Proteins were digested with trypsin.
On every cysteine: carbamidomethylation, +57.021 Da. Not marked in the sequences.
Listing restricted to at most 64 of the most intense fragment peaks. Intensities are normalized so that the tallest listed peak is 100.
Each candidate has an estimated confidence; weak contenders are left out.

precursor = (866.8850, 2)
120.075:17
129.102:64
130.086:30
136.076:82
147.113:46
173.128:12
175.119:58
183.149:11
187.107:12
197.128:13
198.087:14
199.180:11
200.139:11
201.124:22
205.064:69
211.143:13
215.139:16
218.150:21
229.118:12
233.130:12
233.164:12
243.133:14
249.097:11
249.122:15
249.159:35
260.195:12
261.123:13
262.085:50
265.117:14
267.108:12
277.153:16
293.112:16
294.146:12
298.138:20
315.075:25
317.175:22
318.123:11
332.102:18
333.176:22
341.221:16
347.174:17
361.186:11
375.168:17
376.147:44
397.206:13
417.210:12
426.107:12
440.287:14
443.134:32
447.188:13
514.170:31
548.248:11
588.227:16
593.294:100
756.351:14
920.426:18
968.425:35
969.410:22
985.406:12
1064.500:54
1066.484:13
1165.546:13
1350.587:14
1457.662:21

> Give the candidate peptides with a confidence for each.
{"M(ox)GGLMLEDNYPYDAK": 0.99}

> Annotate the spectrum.
y(1)-H2O 129.10; y(1)-NH3 130.09; immonium Y 136.08; y(1) 147.11; b(3)-CH4SO 198.09; y(2)-H2O 200.14; y(2)-NH3 201.12; b(2) 205.06; y(2) 218.15; b(3) 262.09; y(3) 333.18; a(4) 347.17; b(4) 375.17; internal PYD 376.15; internal PYDA 447.19; y(5) 593.29; y(6) 756.35

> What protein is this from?
Cathepsin L (CL1, Q26534), residues 182 to 196 (other genes whose proteins hold it: 1).

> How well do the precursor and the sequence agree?
The calculated m/z equals 866.8815; accordingly, the error equals +4.1 ppm.

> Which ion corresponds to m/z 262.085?
The ion observed at m/z 262.085 is b(3). It represents the first 3 residues (MGG), charge 1+.